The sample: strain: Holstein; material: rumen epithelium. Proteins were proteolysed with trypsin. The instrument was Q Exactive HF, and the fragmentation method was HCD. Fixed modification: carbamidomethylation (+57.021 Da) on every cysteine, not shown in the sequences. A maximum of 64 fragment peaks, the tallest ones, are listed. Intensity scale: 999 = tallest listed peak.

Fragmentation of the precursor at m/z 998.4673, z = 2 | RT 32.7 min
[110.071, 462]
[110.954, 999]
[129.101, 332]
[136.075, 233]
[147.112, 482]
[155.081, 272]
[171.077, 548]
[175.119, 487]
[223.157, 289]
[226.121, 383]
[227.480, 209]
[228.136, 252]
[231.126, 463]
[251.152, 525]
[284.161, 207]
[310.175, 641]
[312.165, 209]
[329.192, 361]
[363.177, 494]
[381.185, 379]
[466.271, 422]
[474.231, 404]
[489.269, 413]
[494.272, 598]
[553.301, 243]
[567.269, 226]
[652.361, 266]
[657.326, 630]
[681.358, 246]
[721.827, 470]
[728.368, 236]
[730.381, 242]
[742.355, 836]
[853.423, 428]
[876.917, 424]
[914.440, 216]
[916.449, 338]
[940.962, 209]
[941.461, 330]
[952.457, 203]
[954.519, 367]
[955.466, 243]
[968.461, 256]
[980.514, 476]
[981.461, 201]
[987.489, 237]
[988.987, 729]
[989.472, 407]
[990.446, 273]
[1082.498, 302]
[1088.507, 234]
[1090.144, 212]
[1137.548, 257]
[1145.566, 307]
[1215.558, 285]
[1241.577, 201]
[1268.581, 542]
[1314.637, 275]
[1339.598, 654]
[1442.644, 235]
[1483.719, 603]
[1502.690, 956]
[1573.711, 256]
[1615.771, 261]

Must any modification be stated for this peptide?
No modification to report.

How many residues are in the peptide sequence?
Length: 16 residues.

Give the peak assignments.
- 147.112: y1 +K
- 310.175: y2 +Y
- 853.423: y7
- 968.461: y8 +D
- 1082.498: y9 +N
- 1268.581: y10 +W
- 1339.598: y11 +A
- 1502.690: y12 +Y
- 1615.771: y13 +L
- 876.917: y14(2+) +H
- 940.962: y15(2+) +K
- 381.185: b3 +DKH
- 494.272: b4 +L
- 657.326: b5 +Y
- 728.368: b6 +A
- 914.440: b7 +W
- 1442.644: b12
- 721.827: b12(2+)
- 1573.711: b13 +M
- 129.101: y1-H2O
- 226.121: b2-H2O
- 363.177: b3-H2O
- 989.472: precursor-H2O(2+)
- 223.157: int. HL-CO
- 251.152: int. HL
- 110.071: H immonium
- 136.075: Y immonium
- 941.461: y15(2+) isotope

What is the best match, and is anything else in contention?
  DKHLYAWNDGNQMIYK - 99%

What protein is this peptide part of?
Olfactomedin like 1 (OLFML1, F1N583), residues 377 to 392.

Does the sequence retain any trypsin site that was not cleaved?
Number missed: 1, directly after K2.

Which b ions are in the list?
b3, b4, b5, b6, b7, b12 and b13.

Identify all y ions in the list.
y1, y2, y7, y8, y9, y10, y11, y12, y13, y14 and y15.